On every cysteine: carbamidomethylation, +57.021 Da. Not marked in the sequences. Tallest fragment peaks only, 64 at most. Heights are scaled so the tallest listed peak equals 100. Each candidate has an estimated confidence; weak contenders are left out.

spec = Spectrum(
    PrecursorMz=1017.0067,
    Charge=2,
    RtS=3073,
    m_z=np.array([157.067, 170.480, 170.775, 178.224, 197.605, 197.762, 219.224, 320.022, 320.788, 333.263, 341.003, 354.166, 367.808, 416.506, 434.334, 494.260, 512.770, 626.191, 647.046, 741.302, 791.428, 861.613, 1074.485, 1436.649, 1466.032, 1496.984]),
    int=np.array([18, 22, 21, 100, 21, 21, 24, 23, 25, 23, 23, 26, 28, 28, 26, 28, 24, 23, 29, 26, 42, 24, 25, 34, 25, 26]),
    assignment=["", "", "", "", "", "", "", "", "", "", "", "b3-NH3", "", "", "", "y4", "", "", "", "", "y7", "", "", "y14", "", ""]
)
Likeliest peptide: QIELIGEDGASEPTVFAEK, probability 60%; else anything else, probability 40%

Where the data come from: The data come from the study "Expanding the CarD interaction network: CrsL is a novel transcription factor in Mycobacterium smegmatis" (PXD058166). The sample analysed here came from Mycolicibacterium smegmatis. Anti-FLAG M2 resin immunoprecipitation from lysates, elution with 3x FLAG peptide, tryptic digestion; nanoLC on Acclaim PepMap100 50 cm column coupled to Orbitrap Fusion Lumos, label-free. Conditions of this sample: material: cells; genotype: wild type (untagged); time: stationary phase (24 h); medium: Middlebrook 7H9 with 0.2% glycerol and 0.05% Tween 80; extract: anti-FLAG immunoprecipitation eluate. Peptides were produced with trypsin as the protease. These are HCD spectra acquired on Orbitrap Fusion Lumos.